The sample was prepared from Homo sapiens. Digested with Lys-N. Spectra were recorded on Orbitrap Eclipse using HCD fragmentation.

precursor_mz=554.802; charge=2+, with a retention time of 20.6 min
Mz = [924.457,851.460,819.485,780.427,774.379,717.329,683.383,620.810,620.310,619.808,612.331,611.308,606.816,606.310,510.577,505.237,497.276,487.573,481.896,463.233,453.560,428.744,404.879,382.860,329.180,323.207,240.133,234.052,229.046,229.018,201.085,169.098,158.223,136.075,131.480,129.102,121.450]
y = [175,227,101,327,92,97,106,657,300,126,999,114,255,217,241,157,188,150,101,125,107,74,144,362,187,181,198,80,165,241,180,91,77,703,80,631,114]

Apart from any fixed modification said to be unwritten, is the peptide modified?
The answer is no.

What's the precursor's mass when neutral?
The expression (m/z − 1.00728) × 2 evaluates to 1107.589 Da.

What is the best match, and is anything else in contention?
  KEAPAPPKAEA (confidence 99%)

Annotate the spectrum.
- 201.09: y2-H2O
- 240.13: b2-H2O
- 323.21: internal PPK
- 329.18: b3
- 497.28: b5
- 612.33: y6
- 683.38: y7
- 780.43: y8
- 819.49: b8
- 851.46: y9

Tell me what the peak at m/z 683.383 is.
The ion at m/z 683.383 is y7, corresponding to the last 7 residues (APPKAEA), charge 1+.

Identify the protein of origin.
Large ribosomal subunit protein uL23 (RPL23A, P62750), residues 7 to 17.